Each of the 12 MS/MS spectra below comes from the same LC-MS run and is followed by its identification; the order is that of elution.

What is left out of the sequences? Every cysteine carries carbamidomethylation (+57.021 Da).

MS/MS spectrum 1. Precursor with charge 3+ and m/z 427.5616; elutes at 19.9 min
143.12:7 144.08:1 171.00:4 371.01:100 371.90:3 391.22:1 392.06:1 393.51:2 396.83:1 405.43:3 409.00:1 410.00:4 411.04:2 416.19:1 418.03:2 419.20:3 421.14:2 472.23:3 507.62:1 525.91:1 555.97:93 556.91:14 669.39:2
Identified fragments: {"143.12": "a2", "171.00": "b2", "371.01": "y9+++", "405.43": "b8++", "472.23": "y3", "555.97": "y9++"}
Candidates, best first:
1. GIPEKNAVCHR: probable

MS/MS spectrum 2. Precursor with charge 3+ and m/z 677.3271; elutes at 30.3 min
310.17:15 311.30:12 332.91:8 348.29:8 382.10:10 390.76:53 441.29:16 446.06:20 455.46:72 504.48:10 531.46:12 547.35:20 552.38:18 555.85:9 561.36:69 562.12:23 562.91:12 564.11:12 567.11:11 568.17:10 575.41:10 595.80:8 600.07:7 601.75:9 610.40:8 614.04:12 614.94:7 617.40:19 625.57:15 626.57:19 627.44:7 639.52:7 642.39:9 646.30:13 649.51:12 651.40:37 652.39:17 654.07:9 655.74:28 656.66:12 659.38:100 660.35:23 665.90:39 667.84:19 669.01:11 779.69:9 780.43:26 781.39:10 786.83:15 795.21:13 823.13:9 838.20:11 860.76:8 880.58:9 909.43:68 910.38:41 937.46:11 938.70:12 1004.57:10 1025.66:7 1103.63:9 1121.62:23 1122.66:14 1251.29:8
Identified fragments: {"310.17": "y2", "390.76": "b7++", "441.29": "y3", "455.46": "b8++", "547.35": "b10++", "561.36": "y10++", "626.57": "b12++", "651.40": "y5", "652.39": "y5 M+1", "780.43": "b7", "781.39": "b7 M+1", "860.76": "b16++", "880.58": "y7", "909.43": "b8", "910.38": "b8 M+1", "937.46": "y8 or y17++", "1103.63": "y10-H2O", "1121.62": "y10", "1122.66": "y10 M+1"}
Candidates, best first:
1. RGHNEADEPSGTQPLMYK: confident

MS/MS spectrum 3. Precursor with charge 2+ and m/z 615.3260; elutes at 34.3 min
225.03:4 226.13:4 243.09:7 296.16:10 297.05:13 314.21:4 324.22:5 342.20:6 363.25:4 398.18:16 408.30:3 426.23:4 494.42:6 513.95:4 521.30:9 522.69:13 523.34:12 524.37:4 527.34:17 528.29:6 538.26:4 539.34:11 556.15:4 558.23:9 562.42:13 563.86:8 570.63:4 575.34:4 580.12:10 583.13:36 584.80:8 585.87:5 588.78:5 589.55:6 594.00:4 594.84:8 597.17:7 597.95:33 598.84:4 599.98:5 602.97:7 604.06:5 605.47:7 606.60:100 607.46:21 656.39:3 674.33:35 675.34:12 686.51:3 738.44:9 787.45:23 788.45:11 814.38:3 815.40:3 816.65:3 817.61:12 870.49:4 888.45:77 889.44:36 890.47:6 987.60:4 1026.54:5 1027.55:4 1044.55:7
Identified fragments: {"225.03": "b3-H2O", "243.09": "b3", "314.21": "a4", "342.20": "b4", "398.18": "y4", "426.23": "b5-NH3", "494.42": "y9++", "522.69": "y10++", "527.34": "y5", "538.26": "b6-H2O", "539.34": "b6-NH3", "580.12": "y11++", "606.60": "prec-H2O++", "656.39": "y6-H2O", "674.33": "y6", "675.34": "y6 M+1", "787.45": "y7", "788.45": "y7 M+1", "814.38": "b8-H2O", "870.49": "y8-H2O", "888.45": "y8", "987.60": "y9", "1044.55": "y10"}
Candidates, best first:
1. ANGVTLFEGHGK: confident

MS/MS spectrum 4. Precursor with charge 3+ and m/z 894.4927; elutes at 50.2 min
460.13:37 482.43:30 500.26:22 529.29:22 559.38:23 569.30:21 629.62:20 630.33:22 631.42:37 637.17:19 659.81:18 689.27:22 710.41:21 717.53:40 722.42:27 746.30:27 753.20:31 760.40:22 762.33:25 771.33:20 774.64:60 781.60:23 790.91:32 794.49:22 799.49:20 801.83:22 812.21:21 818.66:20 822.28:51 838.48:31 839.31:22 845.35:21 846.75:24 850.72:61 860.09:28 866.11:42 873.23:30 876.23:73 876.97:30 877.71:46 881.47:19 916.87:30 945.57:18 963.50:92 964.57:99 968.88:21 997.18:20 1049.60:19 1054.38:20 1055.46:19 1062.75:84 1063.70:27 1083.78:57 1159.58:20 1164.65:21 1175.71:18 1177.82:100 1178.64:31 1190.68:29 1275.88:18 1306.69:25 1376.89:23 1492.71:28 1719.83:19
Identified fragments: {"460.13": "y4", "482.43": "y9++", "500.26": "b5-NH3", "559.38": "y5", "630.33": "y6", "659.81": "y12++", "746.30": "b14++", "753.20": "y14++", "860.09": "b16++", "876.23": "y8", "916.87": "y17++", "945.57": "y9-H2O", "963.50": "y9", "1049.60": "b10", "1054.38": "y19++", "1062.75": "y10", "1063.70": "y10 M+1", "1159.58": "b11-H2O", "1175.71": "b22++", "1190.68": "y11", "1306.69": "b12"}
Candidates, best first:
1. SIQSTGFKSLQEGQQVSFVAVKGQK: confident

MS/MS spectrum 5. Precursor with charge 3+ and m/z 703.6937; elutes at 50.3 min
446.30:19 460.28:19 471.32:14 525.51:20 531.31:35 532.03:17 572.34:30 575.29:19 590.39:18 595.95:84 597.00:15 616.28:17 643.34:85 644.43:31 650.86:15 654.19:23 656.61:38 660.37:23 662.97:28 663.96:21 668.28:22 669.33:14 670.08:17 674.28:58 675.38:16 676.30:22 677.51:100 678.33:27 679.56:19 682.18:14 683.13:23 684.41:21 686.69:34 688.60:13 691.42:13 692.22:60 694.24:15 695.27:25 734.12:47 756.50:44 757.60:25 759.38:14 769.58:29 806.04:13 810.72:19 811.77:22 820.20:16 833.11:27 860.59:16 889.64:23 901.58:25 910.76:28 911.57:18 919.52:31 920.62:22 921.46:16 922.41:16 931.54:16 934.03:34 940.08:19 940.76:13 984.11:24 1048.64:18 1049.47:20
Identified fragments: {"471.32": "y4", "531.31": "b9++", "572.34": "y5", "595.95": "b10++", "643.34": "y6", "644.43": "y6 M+1", "650.86": "y11++", "656.61": "y16+++", "677.51": "b11++", "734.12": "b12++", "756.50": "y7", "757.60": "y7 M+1", "769.58": "b13++", "820.20": "b14++", "910.76": "y15++", "919.52": "y8", "920.62": "y8 M+1", "984.11": "y16++", "1048.64": "y9"}
Candidates, best first:
1. AAFFDRTHDEYLATVQPK: confident

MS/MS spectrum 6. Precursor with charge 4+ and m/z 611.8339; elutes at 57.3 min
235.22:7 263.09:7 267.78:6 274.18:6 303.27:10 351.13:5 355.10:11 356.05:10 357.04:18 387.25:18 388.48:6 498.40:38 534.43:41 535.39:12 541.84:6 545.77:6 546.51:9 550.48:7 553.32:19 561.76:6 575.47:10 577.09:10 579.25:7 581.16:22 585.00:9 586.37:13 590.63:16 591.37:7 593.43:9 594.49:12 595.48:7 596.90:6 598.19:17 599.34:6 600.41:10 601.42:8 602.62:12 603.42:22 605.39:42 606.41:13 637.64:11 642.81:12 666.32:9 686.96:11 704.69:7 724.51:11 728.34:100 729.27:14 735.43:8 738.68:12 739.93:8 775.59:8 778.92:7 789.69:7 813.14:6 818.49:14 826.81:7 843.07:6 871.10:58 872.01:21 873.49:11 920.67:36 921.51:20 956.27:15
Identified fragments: {"235.22": "a2", "263.09": "b2", "267.78": "y4++", "274.18": "y2", "303.27": "y5++", "387.25": "y3", "534.43": "y4", "535.39": "y4 M+1", "581.16": "b17+++", "605.39": "y5", "606.41": "y5 M+1", "686.96": "y13++ or b20+++", "724.51": "b21+++", "728.34": "y21+++", "818.49": "y8", "871.10": "b17++", "920.67": "b18++", "956.27": "b19++"}
Candidates, best first:
1. VYPNGKADINHFQAAGGVAFLVR: probable

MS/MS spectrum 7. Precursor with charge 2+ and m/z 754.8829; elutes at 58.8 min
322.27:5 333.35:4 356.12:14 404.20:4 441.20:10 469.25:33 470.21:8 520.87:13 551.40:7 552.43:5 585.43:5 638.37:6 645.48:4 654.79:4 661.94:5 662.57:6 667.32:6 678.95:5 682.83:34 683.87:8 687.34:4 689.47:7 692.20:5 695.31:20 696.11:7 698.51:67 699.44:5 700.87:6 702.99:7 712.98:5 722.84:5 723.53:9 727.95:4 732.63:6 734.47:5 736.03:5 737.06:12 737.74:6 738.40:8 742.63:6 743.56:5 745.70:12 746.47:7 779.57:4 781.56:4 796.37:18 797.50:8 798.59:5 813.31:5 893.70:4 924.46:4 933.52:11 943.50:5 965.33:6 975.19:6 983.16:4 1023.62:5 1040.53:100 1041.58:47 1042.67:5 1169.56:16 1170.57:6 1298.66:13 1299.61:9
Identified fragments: {"322.27": "b3-H2O", "333.35": "y3", "404.20": "y4", "441.20": "a4", "469.25": "b4", "470.21": "b4 M+1", "520.87": "y10++", "551.40": "y5", "585.43": "y11++", "638.37": "y6", "695.31": "b6-H2O or y7", "698.51": "y13++", "745.70": "prec-H2O++", "796.37": "y8", "797.50": "y8 M+1", "943.50": "y9", "1040.53": "y10", "1041.58": "y10 M+1", "1169.56": "y11", "1170.57": "y11 M+1", "1298.66": "y12", "1299.61": "y12 M+1"}
Candidates, best first:
1. LPEEPFTGSFAASR: confident

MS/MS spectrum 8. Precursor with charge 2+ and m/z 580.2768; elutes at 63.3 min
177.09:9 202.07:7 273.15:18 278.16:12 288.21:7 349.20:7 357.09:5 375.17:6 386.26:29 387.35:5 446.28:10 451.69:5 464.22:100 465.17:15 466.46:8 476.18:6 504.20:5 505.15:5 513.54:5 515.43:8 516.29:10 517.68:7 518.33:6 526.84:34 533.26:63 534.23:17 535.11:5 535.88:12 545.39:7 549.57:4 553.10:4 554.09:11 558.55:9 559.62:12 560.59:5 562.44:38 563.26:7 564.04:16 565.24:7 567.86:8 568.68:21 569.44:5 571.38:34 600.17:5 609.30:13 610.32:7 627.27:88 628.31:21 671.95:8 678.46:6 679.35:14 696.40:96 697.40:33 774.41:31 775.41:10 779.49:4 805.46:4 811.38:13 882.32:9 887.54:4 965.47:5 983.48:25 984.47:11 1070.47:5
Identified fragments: {"177.09": "y2", "202.07": "b2", "273.15": "b3", "278.16": "y3", "349.20": "y4", "386.26": "b4", "387.35": "b4 M+1", "446.28": "y5-H2O", "464.22": "y5", "465.17": "y5 M+1", "515.43": "b5-H2O", "516.29": "b5-NH3", "533.26": "b5", "534.23": "b5 M+1", "571.38": "prec-H2O++", "609.30": "y6-H2O", "627.27": "y6", "628.31": "y6 M+1", "678.46": "b6-H2O", "679.35": "b6-NH3", "696.40": "b6", "697.40": "b6 M+1", "774.41": "y7", "775.41": "y7 M+1", "811.38": "b7", "882.32": "b8", "887.54": "y8", "965.47": "b9-H2O", "983.48": "b9", "984.47": "b9 M+1", "1070.47": "b10"}
Candidates, best first:
1. NSALFYDATSA: confident

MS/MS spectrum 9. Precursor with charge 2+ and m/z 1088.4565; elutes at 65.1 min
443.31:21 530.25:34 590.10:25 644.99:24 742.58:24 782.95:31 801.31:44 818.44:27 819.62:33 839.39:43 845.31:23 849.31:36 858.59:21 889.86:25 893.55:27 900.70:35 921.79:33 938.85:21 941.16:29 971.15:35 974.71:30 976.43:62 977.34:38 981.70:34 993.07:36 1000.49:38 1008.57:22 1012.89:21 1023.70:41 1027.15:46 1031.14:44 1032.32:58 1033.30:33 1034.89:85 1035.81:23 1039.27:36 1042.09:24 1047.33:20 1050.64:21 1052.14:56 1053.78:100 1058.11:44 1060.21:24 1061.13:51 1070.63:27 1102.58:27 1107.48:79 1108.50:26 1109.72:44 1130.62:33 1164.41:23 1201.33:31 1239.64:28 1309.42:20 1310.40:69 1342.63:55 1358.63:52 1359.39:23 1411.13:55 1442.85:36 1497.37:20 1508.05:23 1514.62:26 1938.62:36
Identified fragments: {"443.31": "y4", "530.25": "y5", "818.44": "y8", "839.39": "a8", "849.31": "b8-H2O", "976.43": "y10", "977.34": "y10 M+1", "1107.48": "y11", "1108.50": "y11 M+1", "1239.64": "b12-H2O", "1309.42": "y13", "1358.63": "b13", "1497.37": "y15"}
Candidates, best first:
1. TVMSEMGMAMMGTGCASGPNR: probable

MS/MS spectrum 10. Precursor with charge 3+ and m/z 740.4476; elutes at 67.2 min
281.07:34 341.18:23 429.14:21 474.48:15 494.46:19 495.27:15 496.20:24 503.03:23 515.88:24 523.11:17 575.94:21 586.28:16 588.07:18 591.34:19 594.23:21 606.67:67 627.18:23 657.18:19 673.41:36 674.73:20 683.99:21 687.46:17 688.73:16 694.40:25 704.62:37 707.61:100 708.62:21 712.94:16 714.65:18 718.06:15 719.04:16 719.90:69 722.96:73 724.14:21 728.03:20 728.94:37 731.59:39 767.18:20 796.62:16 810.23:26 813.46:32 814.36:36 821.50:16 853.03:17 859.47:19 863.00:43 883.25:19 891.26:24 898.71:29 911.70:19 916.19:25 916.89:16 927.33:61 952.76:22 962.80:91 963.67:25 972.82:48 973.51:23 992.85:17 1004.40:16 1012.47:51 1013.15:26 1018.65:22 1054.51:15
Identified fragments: {"575.94": "y16+++", "594.23": "b7", "606.67": "y11++", "657.18": "y12++", "687.46": "y6", "731.59": "b15++", "767.18": "b16++", "813.46": "y15++", "863.00": "y16++", "898.71": "y17++", "927.33": "y18++", "962.80": "y19++", "972.82": "b20++", "1012.47": "y20++"}
Candidates, best first:
1. VPVAGAVIVTTPQDLALLDAKK: probable

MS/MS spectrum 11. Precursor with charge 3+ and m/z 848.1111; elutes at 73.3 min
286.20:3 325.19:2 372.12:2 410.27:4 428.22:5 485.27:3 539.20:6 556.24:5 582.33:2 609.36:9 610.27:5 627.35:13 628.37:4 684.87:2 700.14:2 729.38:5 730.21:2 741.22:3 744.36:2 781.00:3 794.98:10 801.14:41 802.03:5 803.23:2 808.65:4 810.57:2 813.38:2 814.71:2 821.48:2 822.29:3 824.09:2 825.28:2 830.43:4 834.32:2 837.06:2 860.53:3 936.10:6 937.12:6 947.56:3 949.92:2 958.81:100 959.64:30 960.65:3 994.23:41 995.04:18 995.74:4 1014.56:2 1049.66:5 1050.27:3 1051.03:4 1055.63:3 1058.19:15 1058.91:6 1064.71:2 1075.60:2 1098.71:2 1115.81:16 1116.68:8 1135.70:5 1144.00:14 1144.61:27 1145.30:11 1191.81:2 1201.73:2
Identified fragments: {"410.27": "b5-H2O", "428.22": "b5", "485.27": "y4-H2O", "556.24": "b6", "627.35": "b7", "628.37": "b7 M+1", "729.38": "y6", "730.21": "y6 M+1", "801.14": "y21+++", "860.53": "y14++", "958.81": "y16++", "994.23": "y17++", "1058.19": "y18++", "1115.81": "y19++", "1144.00": "y20++"}
Candidates, best first:
1. AALGDQAPVDSWDLVFKPENIEK: probable

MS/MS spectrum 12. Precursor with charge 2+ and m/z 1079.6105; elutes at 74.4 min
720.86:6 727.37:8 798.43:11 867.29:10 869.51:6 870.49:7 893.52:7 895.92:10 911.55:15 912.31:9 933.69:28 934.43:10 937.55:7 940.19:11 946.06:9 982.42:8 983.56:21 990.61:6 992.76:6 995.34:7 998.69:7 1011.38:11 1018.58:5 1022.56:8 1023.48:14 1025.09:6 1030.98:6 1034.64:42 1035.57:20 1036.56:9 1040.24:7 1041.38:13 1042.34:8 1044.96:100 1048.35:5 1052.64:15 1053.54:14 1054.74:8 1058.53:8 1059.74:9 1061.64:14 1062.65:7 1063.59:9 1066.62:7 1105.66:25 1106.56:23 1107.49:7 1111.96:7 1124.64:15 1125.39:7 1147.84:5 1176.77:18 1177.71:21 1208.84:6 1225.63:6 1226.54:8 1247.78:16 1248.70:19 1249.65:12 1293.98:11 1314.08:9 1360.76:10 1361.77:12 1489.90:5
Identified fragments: {"727.37": "b8", "798.43": "b9", "893.52": "b10-H2O", "911.55": "b10", "933.69": "y9", "982.42": "b11", "1034.64": "y10", "1105.66": "y11", "1124.64": "b13", "1176.77": "y12", "1225.63": "b14", "1247.78": "y13", "1360.76": "y14"}
Candidates, best first:
1. ALLGEADGALAAATPILYGGSVK: probable

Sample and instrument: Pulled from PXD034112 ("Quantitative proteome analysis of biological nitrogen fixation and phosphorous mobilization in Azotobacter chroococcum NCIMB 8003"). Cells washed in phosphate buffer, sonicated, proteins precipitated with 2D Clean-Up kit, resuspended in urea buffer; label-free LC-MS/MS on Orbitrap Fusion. Sample conditions: organism: Azotobacter chroococcum; strain: NCIMB 8003; material: cells. Digestion of the proteins employed trypsin. For these measurements the instrument was Orbitrap Fusion and fragmentation was done by CID. Fragment tolerance: 0.5 m/z.